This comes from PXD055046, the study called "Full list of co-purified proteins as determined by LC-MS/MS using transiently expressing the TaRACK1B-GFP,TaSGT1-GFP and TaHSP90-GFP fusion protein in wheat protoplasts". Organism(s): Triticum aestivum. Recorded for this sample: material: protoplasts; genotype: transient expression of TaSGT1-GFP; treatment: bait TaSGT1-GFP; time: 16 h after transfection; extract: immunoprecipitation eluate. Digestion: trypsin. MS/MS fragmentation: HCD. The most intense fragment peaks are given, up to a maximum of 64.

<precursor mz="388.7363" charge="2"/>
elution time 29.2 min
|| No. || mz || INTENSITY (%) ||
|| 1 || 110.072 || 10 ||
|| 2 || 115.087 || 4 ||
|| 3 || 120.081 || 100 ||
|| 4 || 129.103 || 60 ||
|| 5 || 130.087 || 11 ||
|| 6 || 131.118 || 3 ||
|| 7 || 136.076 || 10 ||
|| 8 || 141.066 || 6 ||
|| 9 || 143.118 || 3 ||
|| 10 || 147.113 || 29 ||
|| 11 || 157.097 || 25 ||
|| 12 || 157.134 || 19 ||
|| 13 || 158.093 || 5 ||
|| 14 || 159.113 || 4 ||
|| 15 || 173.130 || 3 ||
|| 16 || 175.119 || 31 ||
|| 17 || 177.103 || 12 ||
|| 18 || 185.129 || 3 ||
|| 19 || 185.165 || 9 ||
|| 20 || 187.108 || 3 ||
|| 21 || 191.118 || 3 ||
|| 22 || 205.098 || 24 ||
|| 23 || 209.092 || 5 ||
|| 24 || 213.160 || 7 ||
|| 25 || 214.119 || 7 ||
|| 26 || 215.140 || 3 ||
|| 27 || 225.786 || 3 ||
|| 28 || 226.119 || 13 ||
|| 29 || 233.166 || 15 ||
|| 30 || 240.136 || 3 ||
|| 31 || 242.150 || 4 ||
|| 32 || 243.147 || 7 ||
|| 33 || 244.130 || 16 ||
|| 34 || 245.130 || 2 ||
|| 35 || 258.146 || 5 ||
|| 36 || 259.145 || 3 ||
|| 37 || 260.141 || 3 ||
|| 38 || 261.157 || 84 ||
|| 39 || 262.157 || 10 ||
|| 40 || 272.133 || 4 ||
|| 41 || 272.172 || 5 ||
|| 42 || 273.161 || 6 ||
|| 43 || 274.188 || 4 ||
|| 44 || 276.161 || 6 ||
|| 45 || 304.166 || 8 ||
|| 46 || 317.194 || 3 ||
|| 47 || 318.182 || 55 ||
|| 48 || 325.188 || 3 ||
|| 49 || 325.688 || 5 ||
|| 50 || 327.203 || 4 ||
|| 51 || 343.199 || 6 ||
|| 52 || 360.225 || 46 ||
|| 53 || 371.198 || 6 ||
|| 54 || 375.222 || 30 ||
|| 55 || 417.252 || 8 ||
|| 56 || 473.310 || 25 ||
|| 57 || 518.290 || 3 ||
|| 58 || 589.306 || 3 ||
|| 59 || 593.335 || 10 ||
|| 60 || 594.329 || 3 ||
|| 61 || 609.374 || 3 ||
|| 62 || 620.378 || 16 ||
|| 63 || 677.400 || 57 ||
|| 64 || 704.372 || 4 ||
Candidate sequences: {"VGFLVNK": "99%"}
PTMs: none | Elemental formula: C37H61N9O9 | Mass error: -1.5 ppm | Cleavages seen: 6 of 6
Matched peaks: {"imm F": 120.081, "a2": 129.103, "y1-NH3": 130.087, "y1": 147.113, "b2": 157.097, "internal GF-CO": 177.103, "internal LV-CO": 185.165, "internal GF": 205.098, "internal LV": 213.160, "internal VN": 214.119, "y2-H2O": 243.147, "y2-NH3": 244.130, "y2": 261.157, "b3": 304.166, "internal GFL": 318.182, "internal LVN": 327.203, "y3-NH3": 343.199, "y3": 360.225, "b4": 417.252, "y4": 473.310, "y5": 620.378, "y6": 677.400}